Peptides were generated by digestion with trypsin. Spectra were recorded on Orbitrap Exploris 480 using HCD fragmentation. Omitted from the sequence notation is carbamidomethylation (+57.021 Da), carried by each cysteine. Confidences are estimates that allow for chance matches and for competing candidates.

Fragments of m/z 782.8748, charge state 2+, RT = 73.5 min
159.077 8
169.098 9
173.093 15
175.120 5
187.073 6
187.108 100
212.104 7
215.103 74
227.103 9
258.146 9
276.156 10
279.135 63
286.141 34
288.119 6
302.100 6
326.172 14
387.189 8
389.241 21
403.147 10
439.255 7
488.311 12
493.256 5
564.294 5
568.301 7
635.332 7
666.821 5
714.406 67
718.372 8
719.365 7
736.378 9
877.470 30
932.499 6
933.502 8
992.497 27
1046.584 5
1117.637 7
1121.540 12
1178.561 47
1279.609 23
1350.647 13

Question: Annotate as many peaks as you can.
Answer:
- y2+ +EK, 276.156
- y3+ +L, 389.241
- y4+ +V, 488.311
- y6+ +PE, 714.406
- y7+ +Y, 877.470
- y8+ +D, 992.497
- y9+ +E, 1121.540
- y10+ +G, 1178.561
- y11+ +T, 1279.609
- y12+ +A, 1350.647
- b2+ +DV, 215.103
- b3+ +A, 286.141
- b4+ +T, 387.189
- y12-H2O++, 666.821
- a2+, 187.108
- a3+, 258.146
- int(TG), 159.077
- int(AT), 173.093
- int(GE), 187.073
- int(PE), 227.103
- int(TGE), 288.119
- int(GED), 302.100
- int(PEV), 326.172
- int(TGED), 403.147
- int(PEVL), 439.255
- int(PEVLE), 568.301

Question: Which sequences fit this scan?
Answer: DVATGEDYPEVLEK (near certain)

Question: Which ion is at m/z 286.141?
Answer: Assignment for m/z 286.141: b3+, i.e. the first 3 residues (DVA), charge 1+.

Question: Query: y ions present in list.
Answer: y2, y3, y4, y6, y7, y8, y9, y10, y11 and y12.

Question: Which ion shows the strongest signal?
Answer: The peak at m/z 187.108 is the ion a2+, which here means the first 2 residues (DV), charge 1+, minus CO.

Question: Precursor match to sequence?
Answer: +2.9 ppm, based on a calculated m/z of 782.8725.